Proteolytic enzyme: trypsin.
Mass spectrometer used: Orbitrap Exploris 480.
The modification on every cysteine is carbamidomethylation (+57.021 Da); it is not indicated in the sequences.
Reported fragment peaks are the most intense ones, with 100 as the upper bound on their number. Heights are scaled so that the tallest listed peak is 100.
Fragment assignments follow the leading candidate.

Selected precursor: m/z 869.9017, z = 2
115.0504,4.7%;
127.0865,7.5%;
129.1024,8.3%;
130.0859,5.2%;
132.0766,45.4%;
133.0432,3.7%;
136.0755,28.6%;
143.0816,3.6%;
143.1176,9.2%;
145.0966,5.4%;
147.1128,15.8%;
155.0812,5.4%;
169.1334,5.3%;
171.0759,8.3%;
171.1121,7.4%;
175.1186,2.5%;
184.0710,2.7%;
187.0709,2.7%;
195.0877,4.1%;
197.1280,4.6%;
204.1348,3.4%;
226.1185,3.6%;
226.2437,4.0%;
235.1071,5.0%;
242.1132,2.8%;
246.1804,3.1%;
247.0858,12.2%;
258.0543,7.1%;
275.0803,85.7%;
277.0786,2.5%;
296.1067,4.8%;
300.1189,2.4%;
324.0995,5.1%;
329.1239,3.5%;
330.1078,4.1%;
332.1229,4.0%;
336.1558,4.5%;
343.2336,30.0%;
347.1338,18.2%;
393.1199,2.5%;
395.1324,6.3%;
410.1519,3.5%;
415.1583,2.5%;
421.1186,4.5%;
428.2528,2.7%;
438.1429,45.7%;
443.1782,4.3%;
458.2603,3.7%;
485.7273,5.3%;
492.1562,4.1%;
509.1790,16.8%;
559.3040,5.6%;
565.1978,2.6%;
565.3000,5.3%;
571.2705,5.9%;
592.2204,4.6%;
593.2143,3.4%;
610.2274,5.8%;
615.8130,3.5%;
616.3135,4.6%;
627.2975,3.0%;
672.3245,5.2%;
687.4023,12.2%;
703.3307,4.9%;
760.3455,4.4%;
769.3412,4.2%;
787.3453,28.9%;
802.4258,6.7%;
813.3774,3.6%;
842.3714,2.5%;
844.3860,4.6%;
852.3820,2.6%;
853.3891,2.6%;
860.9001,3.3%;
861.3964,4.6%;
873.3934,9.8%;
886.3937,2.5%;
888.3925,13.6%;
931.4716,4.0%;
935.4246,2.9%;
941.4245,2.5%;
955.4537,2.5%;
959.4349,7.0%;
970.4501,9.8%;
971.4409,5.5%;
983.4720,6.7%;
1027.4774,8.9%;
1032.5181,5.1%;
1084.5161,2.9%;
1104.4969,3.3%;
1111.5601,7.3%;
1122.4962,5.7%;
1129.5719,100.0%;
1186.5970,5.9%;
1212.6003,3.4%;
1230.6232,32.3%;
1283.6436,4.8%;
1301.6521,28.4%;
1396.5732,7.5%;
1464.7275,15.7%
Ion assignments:
y1-H2O	129.1024
y1-NH3	130.0859
imm C(cam)	133.0432
imm Y	136.0755
y1	147.1128
internal-PV-CO	169.1334
internal-PV	197.1280
internal-YA	235.1071
y2	246.1804
a2	247.0858
b2-NH3	258.0543
b2	275.0803
internal-CY-CO	296.1067
internal-CY	324.0995
internal-YAT	336.1558
y3	343.2336
a3	410.1519
b3-NH3	421.1186
b3	438.1429
internal-PTED	443.1782
y4	458.2603
b4-NH3	492.1562
b4	509.1790
y5	559.3040
internal-PTEDK	571.2705
b5-H2O	592.2204
b5	610.2274
y11²⁺	615.8130
y11²⁺+i	616.3135
y6	687.4023
y7	802.4258
prec-H2O²⁺	860.9001
prec-H2O²⁺+i	861.3964
y8	931.4716
y9	1032.5181
y10-H2O	1111.5601
y10	1129.5719
y11-H2O	1212.6003
y11	1230.6232
y12-H2O	1283.6436
y12	1301.6521
b12	1396.5732
y13	1464.7275
What it could be:
  NCYATPTEDKTDPVK | near certain
Mods: only the fixed ones; Chemical formula: C73H115N19O28S; Calculated monoisotopic mass: 1737.7880 Da; Matched intensity: 63%; Cleavages seen: 13 of 14; Observed mass: 1737.789 Da; Order not shown by the fragments: N1-C2